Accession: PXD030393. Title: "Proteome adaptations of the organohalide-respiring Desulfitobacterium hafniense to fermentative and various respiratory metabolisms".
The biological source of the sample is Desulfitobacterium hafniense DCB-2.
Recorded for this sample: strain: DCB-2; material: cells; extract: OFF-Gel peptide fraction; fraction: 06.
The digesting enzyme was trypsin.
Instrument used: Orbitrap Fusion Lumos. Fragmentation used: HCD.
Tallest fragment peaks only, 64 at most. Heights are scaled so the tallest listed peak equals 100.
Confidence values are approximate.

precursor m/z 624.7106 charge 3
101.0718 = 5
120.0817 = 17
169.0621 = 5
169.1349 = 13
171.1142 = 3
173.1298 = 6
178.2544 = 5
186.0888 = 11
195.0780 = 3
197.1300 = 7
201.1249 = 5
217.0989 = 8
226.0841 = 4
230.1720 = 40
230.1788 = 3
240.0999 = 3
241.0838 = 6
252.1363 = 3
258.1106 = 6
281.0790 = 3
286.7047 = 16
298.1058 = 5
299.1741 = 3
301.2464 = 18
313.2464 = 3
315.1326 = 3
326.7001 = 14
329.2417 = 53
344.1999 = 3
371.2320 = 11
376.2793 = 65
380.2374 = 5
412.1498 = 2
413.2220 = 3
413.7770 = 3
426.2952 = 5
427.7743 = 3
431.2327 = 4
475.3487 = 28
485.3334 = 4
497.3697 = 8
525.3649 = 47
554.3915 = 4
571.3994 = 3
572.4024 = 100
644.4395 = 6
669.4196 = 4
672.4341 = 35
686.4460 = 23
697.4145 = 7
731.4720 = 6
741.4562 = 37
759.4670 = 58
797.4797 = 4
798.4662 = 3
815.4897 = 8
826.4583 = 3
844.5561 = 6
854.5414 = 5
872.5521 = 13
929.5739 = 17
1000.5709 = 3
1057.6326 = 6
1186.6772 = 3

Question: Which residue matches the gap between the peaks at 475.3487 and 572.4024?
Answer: The residue mass of proline (P) is 97.0528, which matches the gap of 97.0537.

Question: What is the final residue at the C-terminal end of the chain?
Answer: K, lysine.

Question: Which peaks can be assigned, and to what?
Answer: y_1 at 376.2793; y_2 at 475.3487; y_3 at 572.4024; y_3 2+ at 286.7047; y_4 at 686.4460; y_5 at 815.4897; y_7 at 1000.5709; b_1 at 329.2417; b_2 at 426.2952; b_3 at 525.3649; b_4 at 672.4341; b_5 at 759.4670; b_6 at 872.5521; b_7 at 929.5739; b_8 at 1057.6326; b_9 at 1186.6772; y_3-H2O at 554.3915; y_4-NH3 at 669.4196; y_5-H2O at 797.4797; y_5-NH3 at 798.4662; b_5-H2O at 741.4562; b_6-H2O at 854.5414; a_1 at 301.2464; a_3 at 497.3697; a_4 at 644.4395; a_5 at 731.4720; a_6 at 844.5561; internal-PV-CO at 169.1349; internal-LG at 171.1142; internal-SL-CO at 173.1298; internal-GQ at 186.0888; internal-PV at 197.1300; internal-SL at 201.1249; internal-QE-H2O at 240.0999; internal-QE at 258.1106; internal-LGQ at 299.1741; internal-GQE at 315.1326; internal-PVF at 344.1999; internal-PVFS at 431.2327; imm(Q) at 101.0718; imm(F) at 120.0817; tag ion at 230.1720

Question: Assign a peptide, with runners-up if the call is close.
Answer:
1. [TMT6plex]-VPVFSLGQENPVK[TMT6plex] (confidence 99%)

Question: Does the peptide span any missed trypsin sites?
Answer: No missed sites.